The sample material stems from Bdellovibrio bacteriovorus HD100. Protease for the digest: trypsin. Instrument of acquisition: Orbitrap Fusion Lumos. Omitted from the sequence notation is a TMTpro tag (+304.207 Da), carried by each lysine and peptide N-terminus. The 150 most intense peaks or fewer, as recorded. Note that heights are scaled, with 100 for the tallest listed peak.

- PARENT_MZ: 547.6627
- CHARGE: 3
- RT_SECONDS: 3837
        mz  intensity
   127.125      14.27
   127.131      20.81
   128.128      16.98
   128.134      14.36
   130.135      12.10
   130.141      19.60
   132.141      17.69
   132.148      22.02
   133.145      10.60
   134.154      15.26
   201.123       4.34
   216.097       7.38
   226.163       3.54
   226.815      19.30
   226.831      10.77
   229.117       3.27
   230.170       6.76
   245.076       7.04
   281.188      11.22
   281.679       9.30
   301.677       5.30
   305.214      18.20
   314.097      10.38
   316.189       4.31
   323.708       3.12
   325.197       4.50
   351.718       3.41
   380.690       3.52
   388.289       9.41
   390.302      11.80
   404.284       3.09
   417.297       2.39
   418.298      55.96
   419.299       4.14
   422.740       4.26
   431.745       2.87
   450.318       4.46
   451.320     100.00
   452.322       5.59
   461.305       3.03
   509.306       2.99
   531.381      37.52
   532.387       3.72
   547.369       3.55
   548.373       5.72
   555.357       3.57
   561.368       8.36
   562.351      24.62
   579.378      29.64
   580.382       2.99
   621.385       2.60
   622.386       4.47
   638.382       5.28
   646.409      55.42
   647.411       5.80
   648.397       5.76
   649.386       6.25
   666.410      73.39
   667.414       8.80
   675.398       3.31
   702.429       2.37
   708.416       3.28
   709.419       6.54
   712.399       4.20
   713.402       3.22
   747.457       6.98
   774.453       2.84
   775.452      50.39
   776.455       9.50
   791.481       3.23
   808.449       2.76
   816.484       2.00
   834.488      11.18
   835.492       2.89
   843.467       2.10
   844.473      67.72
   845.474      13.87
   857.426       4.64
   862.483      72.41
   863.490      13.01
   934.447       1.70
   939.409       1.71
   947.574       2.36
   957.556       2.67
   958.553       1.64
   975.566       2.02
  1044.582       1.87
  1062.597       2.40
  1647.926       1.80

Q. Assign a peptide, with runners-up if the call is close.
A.
1. IIDESISQK | 99%

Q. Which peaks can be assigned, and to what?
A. 127.125 is tag reporter, 127.131 is tag reporter, 128.128 is tag reporter, 128.134 is tag reporter, 130.135 is tag reporter, 130.141 is tag reporter, 132.141 is tag reporter, 132.148 is tag reporter, 133.145 is tag reporter, 134.154 is tag reporter, 201.123 is internal SI, 216.097 is internal SQ, 226.163 is y1²⁺, 229.117 is internal ID, 245.076 is internal DE, 281.679 is y2-NH3²⁺, 305.214 is whole tag, 325.197 is y3-NH3²⁺, 390.302 is a1, 418.298 is b1, 419.299 is b1 iso1, 451.320 is y1, 452.322 is y1 iso1, 531.381 is b2, 532.387 is b2 iso1, 561.368 is y2-H2O, 562.351 is y2-NH3, 579.378 is y2, 580.382 is y2 iso1, 646.409 is b3, 647.411 is b3 iso1, 648.397 is y3-H2O, 649.386 is y3-NH3, 666.410 is y3, 667.414 is y3 iso1, 747.457 is a4, 775.452 is b4, 776.455 is b4 iso1, 834.488 is a5, 835.492 is a5 iso1, 844.473 is b5-H2O, 845.474 is b5-H2O iso1, 862.483 is b5, 863.490 is b5 iso1, 947.574 is a6, 957.556 is b6-H2O, 958.553 is b6-H2O iso1, 975.566 is b6, 1044.582 is b7-H2O, 1062.597 is b7